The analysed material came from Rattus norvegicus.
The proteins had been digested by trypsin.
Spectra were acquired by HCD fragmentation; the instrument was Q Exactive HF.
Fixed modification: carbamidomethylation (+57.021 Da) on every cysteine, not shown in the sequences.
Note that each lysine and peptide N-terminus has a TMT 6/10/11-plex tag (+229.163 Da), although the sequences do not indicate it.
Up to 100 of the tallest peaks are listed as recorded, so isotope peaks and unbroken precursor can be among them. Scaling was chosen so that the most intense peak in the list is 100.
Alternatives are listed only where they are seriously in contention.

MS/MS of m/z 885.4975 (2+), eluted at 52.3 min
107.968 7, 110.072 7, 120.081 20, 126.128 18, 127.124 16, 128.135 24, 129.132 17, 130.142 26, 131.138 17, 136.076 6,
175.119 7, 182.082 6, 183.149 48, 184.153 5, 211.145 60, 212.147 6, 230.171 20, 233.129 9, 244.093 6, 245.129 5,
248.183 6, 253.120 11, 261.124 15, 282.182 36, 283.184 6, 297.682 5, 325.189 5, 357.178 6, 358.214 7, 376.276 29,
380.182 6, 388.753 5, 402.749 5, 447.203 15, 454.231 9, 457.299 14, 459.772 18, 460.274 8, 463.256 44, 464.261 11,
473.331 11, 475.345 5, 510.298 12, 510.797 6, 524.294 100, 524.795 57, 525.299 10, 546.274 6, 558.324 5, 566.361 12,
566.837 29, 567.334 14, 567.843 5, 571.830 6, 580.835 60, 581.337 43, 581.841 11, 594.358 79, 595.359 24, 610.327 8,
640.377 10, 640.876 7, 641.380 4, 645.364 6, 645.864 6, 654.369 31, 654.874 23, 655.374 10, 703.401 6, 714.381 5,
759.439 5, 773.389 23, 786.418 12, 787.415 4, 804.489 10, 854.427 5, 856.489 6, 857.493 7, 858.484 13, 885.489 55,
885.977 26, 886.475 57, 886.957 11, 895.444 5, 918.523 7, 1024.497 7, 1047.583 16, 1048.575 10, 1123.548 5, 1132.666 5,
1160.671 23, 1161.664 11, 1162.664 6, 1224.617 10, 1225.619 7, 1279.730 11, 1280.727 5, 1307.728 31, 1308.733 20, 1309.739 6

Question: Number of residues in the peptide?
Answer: It has 13 residues.

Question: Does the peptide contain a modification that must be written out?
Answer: No modifications to list.

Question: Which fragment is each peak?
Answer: 110.072: immonium H, 120.081: immonium F, 126.128: tag reporter, 127.124: tag reporter, 128.135: tag reporter, 129.132: tag reporter, 130.142: tag reporter, 131.138: tag reporter, 136.076: immonium Y, 182.082: y1, 183.149: internal-PL-CO, 184.153: internal-PL-CO iso1, 211.145: internal-PL, 212.147: internal-PL iso1, 230.171: tag ion, 244.093: internal-NE, 245.129: internal-FP, 253.120: y2, 282.182: internal-PLA, 283.184: internal-PLA iso1, 325.189: internal-PLN, 357.178: internal-LNE, 358.214: internal-LFP, 454.231: internal-PLNE, 457.299: b2, 459.772: b6^2, 460.274: b6^2 iso1, 463.256: y4, 464.261: y4 iso1, 524.294: b7^2, 524.795: b7^2 iso1, 525.299: b7^2 iso2, 566.361: a3, 571.830: b8-H2O^2, 580.835: b8^2, 581.337: b8^2 iso1, 581.841: b8^2 iso2, 594.358: b3, 595.359: b3 iso1, 610.327: y5, 645.364: b9-H2O^2, 645.864: b9-NH3^2, 654.369: b9^2, 654.874: b9^2 iso1, 655.374: b9^2 iso2, 714.381: internal-PLNELF, 759.439: b11^2, 804.489: b5, 885.489: precursor^2, 1047.583: b7, 1132.666: a8, 1160.671: b8, 1279.730: a9, 1280.727: a9 iso1, 1307.728: b9, 1308.733: b9 iso1, 1309.739: b9 iso2

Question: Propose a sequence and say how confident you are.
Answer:
1. NLHPLNELFPLAY - confident, 99%

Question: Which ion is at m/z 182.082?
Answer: Identity of m/z 182.082: y1 - the last residue (Y), charge 1+.

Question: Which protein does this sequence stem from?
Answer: Alpha-1-inhibitor 3 (A1i3, P14046), residues 154 to 166 (not unique: other genes encoding it, 2).